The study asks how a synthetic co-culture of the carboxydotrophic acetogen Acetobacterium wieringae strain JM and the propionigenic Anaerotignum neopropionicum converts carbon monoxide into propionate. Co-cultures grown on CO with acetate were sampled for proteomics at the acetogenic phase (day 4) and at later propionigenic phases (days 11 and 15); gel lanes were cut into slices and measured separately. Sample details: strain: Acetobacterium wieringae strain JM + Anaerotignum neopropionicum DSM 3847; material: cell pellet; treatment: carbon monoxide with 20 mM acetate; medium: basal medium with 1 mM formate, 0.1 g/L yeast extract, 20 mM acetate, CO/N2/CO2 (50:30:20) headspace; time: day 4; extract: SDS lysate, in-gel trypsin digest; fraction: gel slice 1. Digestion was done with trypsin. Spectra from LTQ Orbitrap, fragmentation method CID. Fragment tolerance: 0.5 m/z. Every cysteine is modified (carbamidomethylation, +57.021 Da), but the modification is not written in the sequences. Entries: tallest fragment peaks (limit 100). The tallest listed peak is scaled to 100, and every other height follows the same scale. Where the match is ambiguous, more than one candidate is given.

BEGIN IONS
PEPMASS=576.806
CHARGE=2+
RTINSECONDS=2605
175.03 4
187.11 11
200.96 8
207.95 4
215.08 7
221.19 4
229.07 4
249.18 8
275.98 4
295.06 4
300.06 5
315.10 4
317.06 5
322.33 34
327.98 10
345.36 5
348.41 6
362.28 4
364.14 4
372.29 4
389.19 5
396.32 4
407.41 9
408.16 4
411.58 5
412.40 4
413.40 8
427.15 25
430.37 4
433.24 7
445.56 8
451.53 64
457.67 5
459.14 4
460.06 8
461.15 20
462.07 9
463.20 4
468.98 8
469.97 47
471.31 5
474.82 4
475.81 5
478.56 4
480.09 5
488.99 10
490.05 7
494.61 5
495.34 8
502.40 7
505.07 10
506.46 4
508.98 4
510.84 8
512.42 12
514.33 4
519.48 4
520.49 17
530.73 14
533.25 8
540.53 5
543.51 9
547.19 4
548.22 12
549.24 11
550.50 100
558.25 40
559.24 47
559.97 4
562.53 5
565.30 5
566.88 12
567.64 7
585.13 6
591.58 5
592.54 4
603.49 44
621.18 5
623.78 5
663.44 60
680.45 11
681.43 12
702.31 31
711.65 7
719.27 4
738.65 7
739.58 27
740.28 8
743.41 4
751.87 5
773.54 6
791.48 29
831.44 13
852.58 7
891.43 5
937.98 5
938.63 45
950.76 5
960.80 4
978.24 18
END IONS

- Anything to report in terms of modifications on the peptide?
  No modifications to list.

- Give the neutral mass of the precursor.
  With 1.00728 as the proton mass, (m/z − 1.00728) × 2 = 1151.597 Da.

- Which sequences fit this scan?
  DVFQIVEFR (99%)

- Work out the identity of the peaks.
  322.33 y(2), 451.53 y(3), 550.50 y(4), 663.44 y(5), 791.48 y(6), 938.63 y(7), 469.97 y(7)^2, 215.08 b(2), 362.28 b(3), 603.49 b(5), 702.31 b(6), 831.44 b(7), 773.54 y(6)-H2O, 187.11 a(2)

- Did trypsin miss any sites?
  None present.